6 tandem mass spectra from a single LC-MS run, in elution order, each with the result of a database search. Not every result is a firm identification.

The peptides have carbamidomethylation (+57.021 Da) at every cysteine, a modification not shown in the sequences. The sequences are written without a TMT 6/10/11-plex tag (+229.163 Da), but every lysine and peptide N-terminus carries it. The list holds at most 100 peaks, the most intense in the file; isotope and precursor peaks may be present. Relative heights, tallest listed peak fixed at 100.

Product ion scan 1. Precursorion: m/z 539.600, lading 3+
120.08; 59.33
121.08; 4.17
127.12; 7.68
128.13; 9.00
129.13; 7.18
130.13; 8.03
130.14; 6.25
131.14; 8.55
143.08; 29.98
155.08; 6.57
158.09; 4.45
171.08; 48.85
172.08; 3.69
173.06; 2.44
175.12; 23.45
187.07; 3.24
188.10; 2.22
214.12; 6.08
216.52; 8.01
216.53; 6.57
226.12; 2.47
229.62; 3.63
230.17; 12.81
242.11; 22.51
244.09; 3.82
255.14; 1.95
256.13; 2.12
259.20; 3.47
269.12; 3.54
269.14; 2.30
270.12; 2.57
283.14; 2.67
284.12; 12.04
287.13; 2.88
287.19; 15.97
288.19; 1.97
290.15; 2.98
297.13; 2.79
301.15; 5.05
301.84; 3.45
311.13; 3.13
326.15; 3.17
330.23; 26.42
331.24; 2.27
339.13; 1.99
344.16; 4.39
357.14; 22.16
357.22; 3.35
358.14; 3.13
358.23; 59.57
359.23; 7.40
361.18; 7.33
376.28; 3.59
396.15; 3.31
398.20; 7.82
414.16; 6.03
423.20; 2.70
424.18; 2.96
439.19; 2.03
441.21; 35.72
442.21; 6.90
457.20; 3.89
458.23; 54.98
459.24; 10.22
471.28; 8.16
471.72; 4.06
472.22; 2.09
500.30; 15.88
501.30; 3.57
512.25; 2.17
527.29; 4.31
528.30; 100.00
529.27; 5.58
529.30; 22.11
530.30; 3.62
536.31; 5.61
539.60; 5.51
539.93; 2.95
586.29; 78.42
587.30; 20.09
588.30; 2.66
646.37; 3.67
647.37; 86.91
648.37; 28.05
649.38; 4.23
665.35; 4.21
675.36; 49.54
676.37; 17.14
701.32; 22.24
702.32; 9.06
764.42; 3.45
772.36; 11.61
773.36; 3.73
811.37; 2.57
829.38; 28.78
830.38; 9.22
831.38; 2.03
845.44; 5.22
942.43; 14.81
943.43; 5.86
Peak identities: 175.12: y1; 361.18: y3; 458.23: y4; 229.62: y4 2+; 529.27: y5; 586.29: y6; 701.32: y7; 772.36: y8; 829.38: y9; 942.43: y10; 471.72: y10 2+; 287.19: b1; 358.23: b2; 471.28: b3; 528.30: b4; 675.36: b5; 845.44: b7; 158.09: y1-NH3; 287.13: y2-NH3; 344.16: y3-NH3; 441.21: y4-NH3; 512.25: y5-NH3; 811.37: y9-H2O; 259.20: a1; 330.23: a2; 500.30: a4; 647.37: a5; 539.60: precursor 3+; 143.08: internal P(ox)G-CO; 155.08: internal PG; 171.08: internal P(ox)G; 173.06: internal DG; 187.07: internal AD; 226.12: internal GAP; 242.11: internal AP(ox)G; 244.09: internal GAD; 283.14: internal GAPG; 284.12: internal PGE; 357.14: internal P(ox)GAD; 414.16: internal P(ox)GADG; 120.08: immonium F; 230.17: intact tag; 127.12: reporter ion; 128.13: reporter ion; 129.13: reporter ion; 130.13: reporter ion; 130.14: reporter ion; 131.14: reporter ion; 121.08: immonium F iso1; 172.08: internal P(ox)G iso1; 288.19: b1 iso1; 331.24: a2 iso1; 358.14: internal P(ox)GAD iso1; 359.23: b2 iso1; 442.21: y4-NH3 iso1; 459.24: y4 iso1; 472.22: y10 2+ iso1; 501.30: a4 iso1; 529.30: b4 iso1; 530.30: b4 iso2; 539.93: precursor 3+ iso1; 587.30: y6 iso1; 588.30: y6 iso2; 648.37: a5 iso1; 649.38: a5 iso2; 676.37: b5 iso1; 702.32: y7 iso1; 773.36: y8 iso1; 830.38: y9 iso1; 831.38: y9 iso2; 943.43: y10 iso1
Candidate: GAP(ox)GFP(ox)GADGAPGER (confidence 0.75)

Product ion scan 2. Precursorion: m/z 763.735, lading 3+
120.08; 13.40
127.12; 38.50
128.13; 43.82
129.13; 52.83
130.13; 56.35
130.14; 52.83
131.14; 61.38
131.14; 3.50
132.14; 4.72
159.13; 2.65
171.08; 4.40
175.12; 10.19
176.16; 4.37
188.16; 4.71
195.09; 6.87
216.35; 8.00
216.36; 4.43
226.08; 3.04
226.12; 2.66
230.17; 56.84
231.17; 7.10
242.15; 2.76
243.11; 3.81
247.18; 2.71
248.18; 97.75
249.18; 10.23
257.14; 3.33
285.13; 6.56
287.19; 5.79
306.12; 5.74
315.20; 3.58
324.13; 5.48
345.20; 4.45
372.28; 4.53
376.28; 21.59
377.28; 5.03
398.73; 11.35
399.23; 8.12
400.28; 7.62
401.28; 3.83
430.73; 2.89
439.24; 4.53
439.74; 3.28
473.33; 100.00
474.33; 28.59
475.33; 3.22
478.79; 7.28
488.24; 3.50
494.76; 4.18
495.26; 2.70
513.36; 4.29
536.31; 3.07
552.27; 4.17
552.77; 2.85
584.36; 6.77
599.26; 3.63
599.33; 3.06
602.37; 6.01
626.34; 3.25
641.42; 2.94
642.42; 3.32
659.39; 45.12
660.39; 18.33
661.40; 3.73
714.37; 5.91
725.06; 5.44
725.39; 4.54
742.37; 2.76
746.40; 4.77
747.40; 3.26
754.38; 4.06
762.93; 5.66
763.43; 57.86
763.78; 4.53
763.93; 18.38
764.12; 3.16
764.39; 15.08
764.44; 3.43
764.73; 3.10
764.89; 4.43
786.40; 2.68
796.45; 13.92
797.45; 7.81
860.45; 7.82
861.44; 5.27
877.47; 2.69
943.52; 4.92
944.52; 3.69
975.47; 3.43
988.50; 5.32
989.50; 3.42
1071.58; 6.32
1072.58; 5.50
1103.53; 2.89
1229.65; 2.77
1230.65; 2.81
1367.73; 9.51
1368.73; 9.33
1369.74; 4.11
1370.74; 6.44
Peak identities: 376.28: y1; 473.33: y2; 602.37: y3; 659.39: y4; 796.45: y5; 398.73: y5 2+; 943.52: y6; 1071.58: y8; 345.20: b1; 861.44: b7; 975.47: b8; 1103.53: b9; 584.36: y3-H2O; 242.15: internal LGA; 306.12: internal HGE-H2O; 324.13: internal HGE; 120.08: immonium F; 230.17: intact tag; 127.12: reporter ion; 128.13: reporter ion; 129.13: reporter ion; 130.13: reporter ion; 130.14: reporter ion; 131.14: reporter ion; 131.14: reporter ion; 132.14: reporter ion iso1; 231.17: intact tag iso1; 377.28: y1 iso1; 399.23: y5 2+ iso1; 474.33: y2 iso1; 475.33: y2 iso2; 660.39: y4 iso1; 661.40: y4 iso2; 797.45: y5 iso1; 944.52: y6 iso1; 1072.58: y8 iso1
Candidate: DPSAGGFNQLGAFHGEPK via the M+2 peak (confidence 0.99)

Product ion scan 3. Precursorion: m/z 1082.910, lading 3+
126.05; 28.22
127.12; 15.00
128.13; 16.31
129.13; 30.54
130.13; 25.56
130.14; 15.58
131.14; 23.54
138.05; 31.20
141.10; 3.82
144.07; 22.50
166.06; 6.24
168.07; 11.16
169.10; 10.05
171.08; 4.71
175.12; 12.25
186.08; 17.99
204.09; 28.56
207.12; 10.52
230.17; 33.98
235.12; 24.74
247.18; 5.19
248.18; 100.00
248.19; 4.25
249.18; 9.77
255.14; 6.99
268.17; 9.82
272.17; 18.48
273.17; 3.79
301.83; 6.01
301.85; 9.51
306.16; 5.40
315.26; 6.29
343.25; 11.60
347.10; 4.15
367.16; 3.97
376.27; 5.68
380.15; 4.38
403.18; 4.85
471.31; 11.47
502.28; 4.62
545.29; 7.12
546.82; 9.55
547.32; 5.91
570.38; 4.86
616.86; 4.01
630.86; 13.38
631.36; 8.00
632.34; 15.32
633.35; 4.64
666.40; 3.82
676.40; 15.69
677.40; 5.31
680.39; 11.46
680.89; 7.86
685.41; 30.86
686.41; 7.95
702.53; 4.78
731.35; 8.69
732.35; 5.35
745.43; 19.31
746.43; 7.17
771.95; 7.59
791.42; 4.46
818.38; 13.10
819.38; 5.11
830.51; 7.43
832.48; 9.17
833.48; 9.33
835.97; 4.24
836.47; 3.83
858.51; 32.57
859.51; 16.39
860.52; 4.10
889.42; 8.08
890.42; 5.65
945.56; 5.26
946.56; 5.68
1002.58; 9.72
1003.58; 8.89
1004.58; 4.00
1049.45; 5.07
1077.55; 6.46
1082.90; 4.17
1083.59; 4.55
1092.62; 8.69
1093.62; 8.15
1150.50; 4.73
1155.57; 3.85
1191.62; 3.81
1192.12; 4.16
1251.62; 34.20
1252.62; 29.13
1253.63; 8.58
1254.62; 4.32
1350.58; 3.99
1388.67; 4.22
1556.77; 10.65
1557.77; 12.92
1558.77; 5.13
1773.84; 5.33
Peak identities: 175.12: y1; 676.40: y6; 791.42: y7; 1251.62: y11; 1388.67: y12; 1556.77: y14; 343.25: b1; 632.34: b4; 745.43: b5; 858.51: b6; 1092.62: b8; 546.82: b8 2+; 630.86: b10 2+; 680.39: b11 2+; 835.97: b14-H2O 2+; 315.26: a1; 830.51: a6; 268.17: internal PAV; 306.16: internal HPA; 403.18: internal SSDL; 502.28: internal PHPAV; 230.17: intact tag; 127.12: reporter ion; 128.13: reporter ion; 129.13: reporter ion; 130.13: reporter ion; 130.14: reporter ion; 131.14: reporter ion; 547.32: b8 2+ iso1; 631.36: b10 2+ iso1; 633.35: b4 iso1; 677.40: y6 iso1; 680.89: b11 2+ iso1; 746.43: b5 iso1; 836.47: b14-H2O 2+ iso1; 859.51: b6 iso1; 860.52: b6 iso2; 1093.62: b8 iso1; 1252.62: y11 iso1; 1253.63: y11 iso2; 1254.62: y11 iso3; 1557.77: y14 iso1; 1558.77: y14 iso2
Candidate: LSSDLIPHPAVISEPAHPSFEDVTTSLR via the M+2 peak (confidence 0.99)

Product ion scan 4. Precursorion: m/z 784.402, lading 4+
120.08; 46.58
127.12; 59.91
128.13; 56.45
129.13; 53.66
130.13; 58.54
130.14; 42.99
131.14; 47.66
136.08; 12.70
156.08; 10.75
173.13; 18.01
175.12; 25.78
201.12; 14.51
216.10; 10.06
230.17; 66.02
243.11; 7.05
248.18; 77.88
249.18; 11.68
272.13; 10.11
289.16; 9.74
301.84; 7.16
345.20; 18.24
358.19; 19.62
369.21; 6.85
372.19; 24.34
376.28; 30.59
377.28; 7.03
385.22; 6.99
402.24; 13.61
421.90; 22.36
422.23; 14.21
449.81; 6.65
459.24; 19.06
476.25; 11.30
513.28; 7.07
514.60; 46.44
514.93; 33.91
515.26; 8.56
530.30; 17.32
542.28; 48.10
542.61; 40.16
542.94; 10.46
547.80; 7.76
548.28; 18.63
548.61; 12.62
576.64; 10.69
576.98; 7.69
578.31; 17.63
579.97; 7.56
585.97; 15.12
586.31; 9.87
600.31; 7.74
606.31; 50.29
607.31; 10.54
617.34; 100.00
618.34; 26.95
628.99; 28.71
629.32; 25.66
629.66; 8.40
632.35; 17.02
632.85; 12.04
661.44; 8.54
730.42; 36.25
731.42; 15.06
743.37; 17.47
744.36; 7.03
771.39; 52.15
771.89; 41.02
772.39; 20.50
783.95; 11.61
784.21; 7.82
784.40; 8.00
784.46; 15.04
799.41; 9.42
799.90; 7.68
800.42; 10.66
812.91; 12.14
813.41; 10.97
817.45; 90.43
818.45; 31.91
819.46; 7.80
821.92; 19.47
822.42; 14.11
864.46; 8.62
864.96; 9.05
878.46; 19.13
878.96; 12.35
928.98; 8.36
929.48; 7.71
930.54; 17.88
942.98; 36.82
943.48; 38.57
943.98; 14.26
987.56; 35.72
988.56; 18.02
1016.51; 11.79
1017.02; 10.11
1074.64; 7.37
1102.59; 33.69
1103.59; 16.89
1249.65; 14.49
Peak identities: 175.12: y1; 289.16: y2; 402.24: y3; 530.30: y4; 617.34: y5; 730.42: y6; 817.45: y7; 930.54: y8; 987.56: y9; 1102.59: y10; 1249.65: y11; 345.20: b1; 459.24: b2; 606.31: b3; 743.37: b4; 372.19: b4 2+; 632.35: b6 2+; 421.90: b6 3+; 476.25: b7 3+; 771.39: b8 2+; 514.60: b8 3+; 821.92: b9 2+; 548.28: b9 3+; 878.46: b10 2+; 585.97: b10 3+; 942.98: b11 2+; 628.99: b11 3+; 1016.51: b12 2+; 272.13: y2-NH3; 385.22: y3-NH3; 513.28: y4-NH3; 600.31: y5-NH3; 800.42: y7-NH3; 812.91: b9-H2O 2+; 578.31: a3; 173.13: internal LS-CO; 201.12: internal LS; 216.10: internal SQ; 799.41: internal YKYD; 120.08: immonium F; 136.08: immonium Y; 230.17: intact tag; 127.12: reporter ion; 128.13: reporter ion; 129.13: reporter ion; 130.13: reporter ion; 130.14: reporter ion; 131.14: reporter ion; 422.23: b6 3+ iso1; 514.93: b8 3+ iso1; 515.26: b8 3+ iso2; 548.61: b9 3+ iso1; 586.31: b10 3+ iso1; 607.31: b3 iso1; 618.34: y5 iso1; 629.32: b11 3+ iso1; 629.66: b11 3+ iso2; 632.85: b6 2+ iso1; 731.42: y6 iso1; 771.89: b8 2+ iso1; 772.39: b8 2+ iso2; 813.41: b9-H2O 2+ iso1; 818.45: y7 iso1; 819.46: y7 iso2; 822.42: b9 2+ iso1; 878.96: b10 2+ iso1; 943.48: b11 2+ iso1; 943.98: b11 2+ iso2; 988.56: y9 iso1; 1017.02: b12 2+ iso1; 1103.59: y10 iso1
Candidate: DNFHYKYDTLEFN(deam)GLSISQLNR via the M+1 peak (confidence 0.90)

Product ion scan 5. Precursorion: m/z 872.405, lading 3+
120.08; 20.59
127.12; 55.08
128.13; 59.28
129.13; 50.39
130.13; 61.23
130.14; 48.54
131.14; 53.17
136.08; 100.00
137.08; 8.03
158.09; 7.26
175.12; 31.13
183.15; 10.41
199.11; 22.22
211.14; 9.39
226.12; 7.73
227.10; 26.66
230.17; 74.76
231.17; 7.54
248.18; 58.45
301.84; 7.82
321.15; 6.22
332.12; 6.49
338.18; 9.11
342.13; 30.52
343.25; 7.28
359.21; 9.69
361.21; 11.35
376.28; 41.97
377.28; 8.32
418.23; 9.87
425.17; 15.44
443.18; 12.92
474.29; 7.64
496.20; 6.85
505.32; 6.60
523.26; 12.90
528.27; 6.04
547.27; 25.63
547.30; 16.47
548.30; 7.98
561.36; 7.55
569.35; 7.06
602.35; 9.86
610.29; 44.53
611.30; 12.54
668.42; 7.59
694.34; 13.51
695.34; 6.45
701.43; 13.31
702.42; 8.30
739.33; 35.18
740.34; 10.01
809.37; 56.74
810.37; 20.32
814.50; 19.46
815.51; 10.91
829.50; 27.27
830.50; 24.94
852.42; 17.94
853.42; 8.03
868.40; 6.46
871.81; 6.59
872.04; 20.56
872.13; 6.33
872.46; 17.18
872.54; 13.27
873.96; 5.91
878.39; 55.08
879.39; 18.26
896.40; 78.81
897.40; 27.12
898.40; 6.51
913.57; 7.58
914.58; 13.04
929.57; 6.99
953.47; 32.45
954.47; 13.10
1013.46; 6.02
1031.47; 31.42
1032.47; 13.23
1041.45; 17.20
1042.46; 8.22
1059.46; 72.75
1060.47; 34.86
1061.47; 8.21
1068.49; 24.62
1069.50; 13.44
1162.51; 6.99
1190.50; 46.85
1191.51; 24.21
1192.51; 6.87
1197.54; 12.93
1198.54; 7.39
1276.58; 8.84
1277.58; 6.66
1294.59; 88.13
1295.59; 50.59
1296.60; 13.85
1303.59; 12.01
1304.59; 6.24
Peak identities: 175.12: y1; 338.18: y2; 523.26: y4; 610.29: y5; 739.33: y6; 852.42: y7; 953.47: y8; 1068.49: y9; 1197.54: y10; 1294.59: y11; 418.23: b2; 547.27: b3; 694.34: b4; 809.37: b5; 896.40: b6; 1059.46: b7; 158.09: y1-NH3; 321.15: y2-NH3; 1276.58: y11-H2O; 878.39: b6-H2O; 1041.45: b7-H2O; 868.40: a6; 1031.47: a7; 183.15: internal LP-CO; 199.11: internal PE-CO; 211.14: internal LP; 227.10: internal PE; 342.13: internal PED; 443.18: internal PEDT; 120.08: immonium F; 136.08: immonium Y; 230.17: intact tag; 127.12: reporter ion; 128.13: reporter ion; 129.13: reporter ion; 130.13: reporter ion; 130.14: reporter ion; 131.14: reporter ion; 137.08: immonium Y iso1; 231.17: intact tag iso1; 611.30: y5 iso1; 695.34: b4 iso1; 740.34: y6 iso1; 810.37: b5 iso1; 853.42: y7 iso1; 879.39: b6-H2O iso1; 897.40: b6 iso1; 898.40: b6 iso2; 954.47: y8 iso1; 1032.47: a7 iso1; 1042.46: b7-H2O iso1; 1060.47: b7 iso1; 1061.47: b7 iso2; 1069.50: y9 iso1; 1198.54: y10 iso1; 1277.58: y11-H2O iso1; 1295.59: y11 iso1; 1296.60: y11 iso2
Candidate: GMEFDSYM(ox)LPEDTLESGQYR via the M+2 peak (confidence 0.90)

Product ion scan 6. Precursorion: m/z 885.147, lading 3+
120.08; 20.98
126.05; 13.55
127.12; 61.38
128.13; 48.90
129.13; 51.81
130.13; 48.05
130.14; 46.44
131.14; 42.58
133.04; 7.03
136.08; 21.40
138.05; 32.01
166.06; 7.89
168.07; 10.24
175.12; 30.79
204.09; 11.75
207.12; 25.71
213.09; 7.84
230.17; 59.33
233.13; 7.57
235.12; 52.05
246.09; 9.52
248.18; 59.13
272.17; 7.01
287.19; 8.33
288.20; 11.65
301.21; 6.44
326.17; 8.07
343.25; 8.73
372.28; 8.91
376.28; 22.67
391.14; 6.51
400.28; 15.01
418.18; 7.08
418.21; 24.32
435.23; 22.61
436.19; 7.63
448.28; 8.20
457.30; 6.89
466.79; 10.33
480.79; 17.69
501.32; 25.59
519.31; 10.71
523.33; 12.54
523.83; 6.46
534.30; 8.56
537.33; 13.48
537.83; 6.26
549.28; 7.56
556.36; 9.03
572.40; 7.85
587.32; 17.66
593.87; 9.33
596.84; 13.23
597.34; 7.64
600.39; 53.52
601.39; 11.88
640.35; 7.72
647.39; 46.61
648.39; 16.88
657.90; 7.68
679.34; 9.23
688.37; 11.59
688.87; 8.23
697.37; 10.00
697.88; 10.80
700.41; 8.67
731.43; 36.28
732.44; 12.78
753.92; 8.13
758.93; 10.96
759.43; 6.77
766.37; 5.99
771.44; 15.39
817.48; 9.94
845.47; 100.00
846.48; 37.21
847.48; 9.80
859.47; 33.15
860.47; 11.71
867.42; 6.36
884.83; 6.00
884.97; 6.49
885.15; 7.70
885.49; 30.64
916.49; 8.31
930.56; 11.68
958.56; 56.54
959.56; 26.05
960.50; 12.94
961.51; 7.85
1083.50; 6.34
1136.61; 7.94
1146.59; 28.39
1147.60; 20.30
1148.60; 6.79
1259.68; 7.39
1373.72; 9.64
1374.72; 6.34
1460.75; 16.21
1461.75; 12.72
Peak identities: 175.12: y1; 435.23: y3; 534.30: y4; 647.39: y5; 859.47: y7; 960.50: y8; 1146.59: y9; 1259.68: y10; 1373.72: y11; 1460.75: y12; 287.19: b1; 400.28: b2; 501.32: b3; 600.39: b4; 731.43: b5; 845.47: b6; 958.56: b7; 596.84: b9 2+; 640.35: b10 2+; 697.37: b11 2+; 753.92: b12 2+; 418.21: y3-NH3; 688.37: b11-H2O 2+; 372.28: a2; 572.40: a4; 817.48: a6; 930.56: a7; 207.12: internal PH-CO; 213.09: internal PD; 235.12: internal PH; 246.09: internal MN; 326.17: internal PDI; 436.19: internal PHSN; 549.28: internal PHSNI; 136.08: immonium Y; 230.17: intact tag; 127.12: reporter ion; 128.13: reporter ion; 129.13: reporter ion; 130.13: reporter ion; 130.14: reporter ion; 131.14: reporter ion; 597.34: b9 2+ iso1; 601.39: b4 iso1; 648.39: y5 iso1; 688.87: b11-H2O 2+ iso1; 697.88: b11 2+ iso1; 732.44: b5 iso1; 846.48: b6 iso1; 847.48: b6 iso2; 860.47: y7 iso1; 959.56: b7 iso1; 961.51: y8 iso1; 1147.60: y9 iso1; 1148.60: y9 iso2; 1374.72: y11 iso1; 1461.75: y12 iso1
Candidate: GITVMNLPHSNIWTPDIVPYR via the M+1 peak (confidence 0.98)

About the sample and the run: Source species: Haliotis discus hannai. Ganglia lysed in urea/SDS buffer, trypsin digested, desalted, TMT 10-plex labelled, high-pH C18 fractionated into 10 fractions; EASY-nLC 1200 with Q Exactive HF-X, positive DDA, top-40 HCD. Experimental condition: run type: fraction series; material: cerebral ganglion; time of day: 00:00 (group D) and 12:00 (group L) mixed in TMT set. Enzyme: trypsin. Fragment ions were generated by HCD.